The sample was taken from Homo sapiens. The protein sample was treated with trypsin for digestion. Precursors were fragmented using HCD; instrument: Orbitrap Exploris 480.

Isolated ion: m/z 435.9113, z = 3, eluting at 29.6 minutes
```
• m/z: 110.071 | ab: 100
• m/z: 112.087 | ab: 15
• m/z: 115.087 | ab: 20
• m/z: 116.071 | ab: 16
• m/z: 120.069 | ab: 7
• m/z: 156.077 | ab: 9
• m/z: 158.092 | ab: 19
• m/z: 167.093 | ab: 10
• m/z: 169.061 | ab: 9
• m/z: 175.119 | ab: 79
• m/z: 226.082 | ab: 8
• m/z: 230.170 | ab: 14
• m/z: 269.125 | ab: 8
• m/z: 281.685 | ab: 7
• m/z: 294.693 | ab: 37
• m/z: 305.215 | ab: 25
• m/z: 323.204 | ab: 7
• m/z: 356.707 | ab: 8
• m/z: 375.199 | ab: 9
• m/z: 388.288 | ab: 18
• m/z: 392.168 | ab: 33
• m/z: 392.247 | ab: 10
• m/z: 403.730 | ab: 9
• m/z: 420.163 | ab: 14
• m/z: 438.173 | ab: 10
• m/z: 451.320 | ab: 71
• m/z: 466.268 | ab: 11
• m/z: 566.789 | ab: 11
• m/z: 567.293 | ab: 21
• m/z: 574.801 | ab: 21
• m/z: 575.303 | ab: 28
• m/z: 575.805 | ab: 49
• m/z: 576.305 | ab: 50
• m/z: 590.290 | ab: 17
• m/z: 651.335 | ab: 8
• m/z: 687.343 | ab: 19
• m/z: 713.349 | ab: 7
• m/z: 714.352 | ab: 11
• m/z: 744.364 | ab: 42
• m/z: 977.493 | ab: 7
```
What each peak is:
ion	m/z
R-NH3 immonium	112.087
y1-NH3+	158.092
y1+	175.119
b2++	281.685
whole tag	305.215
y3+	375.199
b1+	392.247
b6++	466.268
y5+	590.290
y6+	687.343
y7+	744.364
Putative peptide: [+304.2071]-SR[+14.0157]GPSQAER, probable, 90%
Chemical formula: C47[13C]7H93N17[15N]2O18
Monoisotopic mass: 1304.7122 Da
Error: -0.1 ppm
Protein's organism: Homo sapiens
Stretches of unproven order: S5-Q6, A7-E8